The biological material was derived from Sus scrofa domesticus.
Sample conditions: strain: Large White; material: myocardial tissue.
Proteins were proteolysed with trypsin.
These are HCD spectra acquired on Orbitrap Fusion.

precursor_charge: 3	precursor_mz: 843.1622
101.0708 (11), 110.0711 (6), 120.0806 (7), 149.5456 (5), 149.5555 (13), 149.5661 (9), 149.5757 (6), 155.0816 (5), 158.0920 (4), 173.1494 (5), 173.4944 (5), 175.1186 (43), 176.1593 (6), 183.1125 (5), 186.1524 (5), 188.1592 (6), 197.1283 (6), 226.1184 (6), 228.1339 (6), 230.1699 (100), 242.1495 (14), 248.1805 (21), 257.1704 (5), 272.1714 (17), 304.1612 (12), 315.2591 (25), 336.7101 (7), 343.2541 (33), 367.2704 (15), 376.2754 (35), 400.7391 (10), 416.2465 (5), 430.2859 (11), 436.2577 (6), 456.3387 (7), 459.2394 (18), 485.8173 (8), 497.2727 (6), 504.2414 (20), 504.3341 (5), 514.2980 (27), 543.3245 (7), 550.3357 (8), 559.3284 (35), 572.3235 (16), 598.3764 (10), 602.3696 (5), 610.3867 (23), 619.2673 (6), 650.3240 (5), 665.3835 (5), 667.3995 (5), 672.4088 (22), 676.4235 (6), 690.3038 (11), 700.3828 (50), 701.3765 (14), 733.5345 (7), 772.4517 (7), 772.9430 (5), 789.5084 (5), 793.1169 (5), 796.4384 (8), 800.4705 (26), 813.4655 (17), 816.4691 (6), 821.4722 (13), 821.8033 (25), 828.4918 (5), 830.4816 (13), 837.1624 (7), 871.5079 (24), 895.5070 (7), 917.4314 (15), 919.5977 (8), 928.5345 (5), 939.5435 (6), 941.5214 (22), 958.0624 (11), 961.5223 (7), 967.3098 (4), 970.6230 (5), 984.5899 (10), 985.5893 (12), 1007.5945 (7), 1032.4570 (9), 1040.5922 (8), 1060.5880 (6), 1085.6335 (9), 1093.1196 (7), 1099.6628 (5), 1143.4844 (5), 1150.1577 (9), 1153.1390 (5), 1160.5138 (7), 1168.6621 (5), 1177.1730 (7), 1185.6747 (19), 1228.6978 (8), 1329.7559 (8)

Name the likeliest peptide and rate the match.
[TMT6plex]-LSEIQALTLTEEK[TMT6plex]VPLER 0.99

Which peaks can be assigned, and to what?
[(175.1186, "y1"), (304.1612, "y2"), (514.2980, "y4"), (970.6230, "y6"), (485.8173, "y6^2+"), (1099.6628, "y7"), (550.3357, "y7^2+"), (1228.6978, "y8"), (1329.7559, "y9"), (665.3835, "y9^2+"), (772.4517, "y11^2+"), (928.5345, "y14^2+"), (1093.1196, "y17^2+"), (343.2541, "b1"), (430.2859, "b2"), (559.3284, "b3"), (672.4088, "b4"), (800.4705, "b5"), (871.5079, "b6"), (984.5899, "b7"), (1085.6335, "b8"), (958.0624, "b13^2+"), (1007.5945, "b14^2+"), (1177.1730, "b17^2+"), (158.0920, "y1-NH3"), (497.2727, "y4-NH3"), (1040.5922, "y16-H2O^2+"), (1168.6621, "b17-NH3^2+"), (315.2591, "a1"), (837.1624, "p-H2O^3+"), (101.0708, "immonium Q"), (230.1699, "cleaved tag"), (985.5893, "b7 13C")]
Further peaks fit a co-eluting peptide: [TMT6plex]-NDLQLQVQAEQDNLADAEER, 3+, precursor 843.42. Ions: b2 459.2394, y4 504.2414, b3 572.3235, y5 619.2673, y6 690.3038, b4 700.3828, b5 813.4655, y8 917.4314, b6 941.5214, y9 1032.4570, y10 1160.5138